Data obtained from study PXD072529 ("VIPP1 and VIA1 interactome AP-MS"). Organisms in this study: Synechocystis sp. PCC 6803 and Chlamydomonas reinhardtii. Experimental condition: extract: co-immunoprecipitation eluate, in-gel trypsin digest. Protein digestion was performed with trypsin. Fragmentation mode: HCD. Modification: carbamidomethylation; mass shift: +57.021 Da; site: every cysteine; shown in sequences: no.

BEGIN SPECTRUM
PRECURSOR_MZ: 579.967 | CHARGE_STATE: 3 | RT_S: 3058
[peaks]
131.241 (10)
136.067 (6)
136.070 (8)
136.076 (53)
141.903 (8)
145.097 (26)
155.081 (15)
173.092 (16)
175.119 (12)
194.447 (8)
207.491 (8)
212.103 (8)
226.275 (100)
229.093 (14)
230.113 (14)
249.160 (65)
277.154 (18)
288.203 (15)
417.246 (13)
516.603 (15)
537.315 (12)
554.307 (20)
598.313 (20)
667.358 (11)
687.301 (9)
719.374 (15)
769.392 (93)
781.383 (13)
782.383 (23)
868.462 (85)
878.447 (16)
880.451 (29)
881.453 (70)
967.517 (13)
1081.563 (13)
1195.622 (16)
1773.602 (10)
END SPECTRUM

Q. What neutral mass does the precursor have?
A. Mass (neutral) 1736.879 Da, computed as (m/z − 1.00728) × 3.

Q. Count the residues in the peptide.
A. Its length is 15 residues.

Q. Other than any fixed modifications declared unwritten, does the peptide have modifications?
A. No modifications to list.

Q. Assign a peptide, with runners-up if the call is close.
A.
- ATQEINNVVSQHELR (99%)

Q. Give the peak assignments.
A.
145.097 a2
155.081 b2-H2O
173.092 b2
175.119 y1
212.103 TQ-H2O internal
229.093 NN internal
230.113 TQ internal
288.203 y2
417.246 y3
554.307 y4
598.313 y10++
719.374 y12++
769.392 y6
782.383 b14++
868.462 y7
967.517 y8
1081.563 y9
1195.622 y10

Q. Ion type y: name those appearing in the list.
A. y1, y2, y3, y4, y6, y7, y8, y9, y10 and y12.

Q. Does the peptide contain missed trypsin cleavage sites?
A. Missed sites: 0.

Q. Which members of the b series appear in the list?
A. b2 and b14.

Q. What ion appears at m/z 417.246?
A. You are looking at y3 at m/z 417.246, which corresponds to the last 3 residues (ELR), charge 1+.